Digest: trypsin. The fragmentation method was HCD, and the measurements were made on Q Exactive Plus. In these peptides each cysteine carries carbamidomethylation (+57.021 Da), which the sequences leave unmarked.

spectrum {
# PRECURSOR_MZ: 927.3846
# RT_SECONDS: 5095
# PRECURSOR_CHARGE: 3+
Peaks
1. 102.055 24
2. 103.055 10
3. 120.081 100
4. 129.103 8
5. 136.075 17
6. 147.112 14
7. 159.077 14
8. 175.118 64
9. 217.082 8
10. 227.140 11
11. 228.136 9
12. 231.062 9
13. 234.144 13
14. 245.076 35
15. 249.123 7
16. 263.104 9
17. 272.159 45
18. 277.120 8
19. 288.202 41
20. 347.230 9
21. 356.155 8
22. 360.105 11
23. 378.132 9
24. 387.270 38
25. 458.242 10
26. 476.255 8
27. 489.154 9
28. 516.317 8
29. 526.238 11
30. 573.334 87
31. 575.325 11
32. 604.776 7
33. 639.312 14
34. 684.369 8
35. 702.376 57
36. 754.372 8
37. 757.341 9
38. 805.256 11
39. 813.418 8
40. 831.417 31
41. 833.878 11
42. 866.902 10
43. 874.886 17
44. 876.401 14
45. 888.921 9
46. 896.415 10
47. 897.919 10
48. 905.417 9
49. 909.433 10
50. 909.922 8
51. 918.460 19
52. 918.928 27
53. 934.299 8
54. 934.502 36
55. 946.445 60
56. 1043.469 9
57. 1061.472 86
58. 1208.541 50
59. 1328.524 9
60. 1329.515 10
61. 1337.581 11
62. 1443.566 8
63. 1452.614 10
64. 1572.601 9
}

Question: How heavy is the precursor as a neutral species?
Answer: Take the m/z, subtract 1.00728, multiply what remains by 3, and you get 2779.132 Da.

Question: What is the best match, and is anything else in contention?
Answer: SAIFGYSGGDEDEDEFDDEEGEVLR 0.99

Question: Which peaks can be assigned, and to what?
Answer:
ion	m/z
Imm-F	120.081
y(5)	573.334
y(9)	1061.472
y(1)	175.118
y(8)	946.445
y(6)	702.376
y(10)	1208.541
b(3)	272.159
y(2)	288.202
y(3)	387.270
internal-DE	245.076
y(7)	831.417
Imm-E	102.055
Imm-Y	136.075
b(6)	639.312
b(2)	159.077
internal-DED	360.105
y(11)	1337.581
y(12)	1452.614
b(5)-H2O	458.242
b(15)	1572.601
y(9)-H2O	1043.469
b(13)	1328.524
internal-DD	231.062
internal-FD	263.104
internal-FDD	378.132
y(4)	516.317
internal-EF	277.120
y(6)-H2O	684.369
internal-DE-CO	217.082
internal-EF-CO	249.123
y(10)(2+)	604.776

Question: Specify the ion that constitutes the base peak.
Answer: Ion Imm-F is the peak at m/z 120.081: the immonium ion of phenylalanine.

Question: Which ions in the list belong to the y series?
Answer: y1, y2, y3, y4, y5, y6, y7, y8, y9, y10, y11 and y12.

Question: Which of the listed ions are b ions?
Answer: b2, b3, b6, b13 and b15.